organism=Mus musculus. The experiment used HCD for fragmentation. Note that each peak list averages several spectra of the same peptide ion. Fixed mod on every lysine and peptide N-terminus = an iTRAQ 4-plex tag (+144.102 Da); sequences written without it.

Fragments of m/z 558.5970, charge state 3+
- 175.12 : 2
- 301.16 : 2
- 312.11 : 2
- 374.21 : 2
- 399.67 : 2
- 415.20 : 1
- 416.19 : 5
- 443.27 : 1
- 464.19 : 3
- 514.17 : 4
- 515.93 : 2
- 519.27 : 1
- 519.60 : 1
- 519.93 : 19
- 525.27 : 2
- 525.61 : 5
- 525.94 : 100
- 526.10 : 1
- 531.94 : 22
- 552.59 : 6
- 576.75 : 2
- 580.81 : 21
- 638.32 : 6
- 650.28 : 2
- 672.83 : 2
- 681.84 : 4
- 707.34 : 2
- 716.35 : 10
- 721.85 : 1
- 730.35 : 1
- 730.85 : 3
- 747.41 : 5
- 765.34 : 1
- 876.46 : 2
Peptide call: S(ph)SDGAREPQFISR (55%); SS(ph)DGAREPQFISR (45%)
Positional isomers that this scan does not fully resolve.
Peaks accounted for (first sequence): 525.94 p-H3PO4^3, 580.81 y10^2, 638.32 y11^2, 552.59 p-H2O^3, 747.41 y6, 416.19 b3-H3PO4, 514.17 b3, 681.84 y12^2, 464.19 b7^2, 672.83 y12-H2O^2, 175.12 y1, 301.16 b2-H3PO4, 374.21 y6^2, 399.67 b6^2, 312.11 b1, 876.46 y7, 650.28 b10^2, 576.75 b9^2, 415.20 b7-H3PO4^2